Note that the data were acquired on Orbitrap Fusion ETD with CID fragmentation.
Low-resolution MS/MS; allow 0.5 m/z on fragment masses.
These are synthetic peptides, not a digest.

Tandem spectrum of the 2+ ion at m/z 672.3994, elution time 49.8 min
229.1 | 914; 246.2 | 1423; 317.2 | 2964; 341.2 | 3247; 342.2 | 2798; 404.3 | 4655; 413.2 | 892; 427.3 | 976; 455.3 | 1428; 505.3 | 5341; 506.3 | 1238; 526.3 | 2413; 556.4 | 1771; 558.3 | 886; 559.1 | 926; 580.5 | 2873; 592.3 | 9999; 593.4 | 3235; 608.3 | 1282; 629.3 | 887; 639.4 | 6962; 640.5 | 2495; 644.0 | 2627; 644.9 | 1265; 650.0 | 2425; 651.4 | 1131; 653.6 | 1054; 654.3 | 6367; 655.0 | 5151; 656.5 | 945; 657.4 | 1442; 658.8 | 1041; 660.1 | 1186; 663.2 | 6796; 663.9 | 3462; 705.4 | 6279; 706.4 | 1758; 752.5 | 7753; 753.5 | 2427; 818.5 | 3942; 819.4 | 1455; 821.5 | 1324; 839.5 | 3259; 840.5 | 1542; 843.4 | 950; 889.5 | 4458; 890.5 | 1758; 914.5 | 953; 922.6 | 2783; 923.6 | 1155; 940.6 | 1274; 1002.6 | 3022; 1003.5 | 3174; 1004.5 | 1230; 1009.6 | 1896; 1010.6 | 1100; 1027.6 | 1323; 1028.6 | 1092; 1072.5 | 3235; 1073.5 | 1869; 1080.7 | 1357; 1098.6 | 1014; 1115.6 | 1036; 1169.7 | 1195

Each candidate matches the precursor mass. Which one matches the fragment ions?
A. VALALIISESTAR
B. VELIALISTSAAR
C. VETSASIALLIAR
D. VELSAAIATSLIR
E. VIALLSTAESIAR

B = VELIALISTSAAR.

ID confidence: firm, 99%
Ion assignments: 592.3 [y_6], 752.5 [b_7], 639.4 [b_6], 663.2 [prec-H2O++], 705.4 [y_7], 505.3 [y_5], 404.3 [y_4], 889.5 [y_9], 818.5 [y_8], 839.5 [b_8], 593.4 [y_6 isotope], 1002.6 [y_10], 317.2 [y_3], 342.2 [b_3], 922.6 [b_9-H2O], 640.5 [b_6 isotope], 753.5 [b_7 isotope], 526.3 [b_5], 1009.6 [b_10-H2O], 706.4 [y_7 isotope], 890.5 [y_9 isotope], 840.5 [b_8 isotope], 819.4 [y_8 isotope], 455.3 [b_4], 246.2 [y_2], 1080.7 [b_11-H2O], 821.5 [b_8-H2O], 1027.6 [b_10], 940.6 [b_9], 506.3 [y_5 isotope], 1169.7 [b_12], 923.6 [b_9-H2O isotope], 1010.6 [b_10-H2O isotope], 1028.6 [b_10 isotope], 1115.6 [y_11], 1098.6 [b_11], 427.3 [a_4], 229.1 [b_2]